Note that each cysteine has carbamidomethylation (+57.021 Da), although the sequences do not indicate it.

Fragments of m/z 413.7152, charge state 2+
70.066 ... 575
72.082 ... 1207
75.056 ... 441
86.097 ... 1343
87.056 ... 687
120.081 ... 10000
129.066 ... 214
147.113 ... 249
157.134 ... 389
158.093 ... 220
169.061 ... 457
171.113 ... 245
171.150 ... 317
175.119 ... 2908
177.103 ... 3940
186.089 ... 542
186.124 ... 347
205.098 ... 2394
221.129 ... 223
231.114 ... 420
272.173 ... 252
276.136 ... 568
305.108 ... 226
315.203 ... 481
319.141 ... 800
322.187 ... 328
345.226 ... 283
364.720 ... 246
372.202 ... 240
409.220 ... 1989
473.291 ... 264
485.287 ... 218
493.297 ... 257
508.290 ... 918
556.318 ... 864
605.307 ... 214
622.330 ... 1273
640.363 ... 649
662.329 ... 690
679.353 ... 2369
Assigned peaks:
175.119: y1
322.187: y2
409.220: y3
508.290: y4
622.330: y5
679.353: y6
205.098: b2
319.141: b3
158.093: y1-17
605.307: y5-17
662.329: y6-17
177.103: a2
72.082: imm V
87.056: imm N
120.081: imm F
Candidate sequences:
1. FGNVSFR (0.99)
Mods: none | Chemical formula: C38H55N11O10 | Calculated monoisotopic mass: 825.4133 Da | Precursor error: +3.0 ppm | Matched intensity: 74% | Bond coverage: 6 of 6 | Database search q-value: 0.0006 | Measured neutral mass: 825.416 Da | Residues the ladder does not order: none

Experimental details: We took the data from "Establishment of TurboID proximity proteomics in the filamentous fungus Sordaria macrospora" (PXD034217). The sample under study is from Sordaria macrospora. Recorded for this sample: material: mycelium; medium: Sordaria Westergaard's medium with 50 nM biotin and 40 mg/L arginine; time: 4 days growth; treatment: biotin boost 10 µM, 30 min; extract: biotin affinity purification (Strep-Tactin). Digestion was done with trypsin. Which instrument? Q Exactive HF. The software merged each recognised isotope cluster into one peak at charge 1.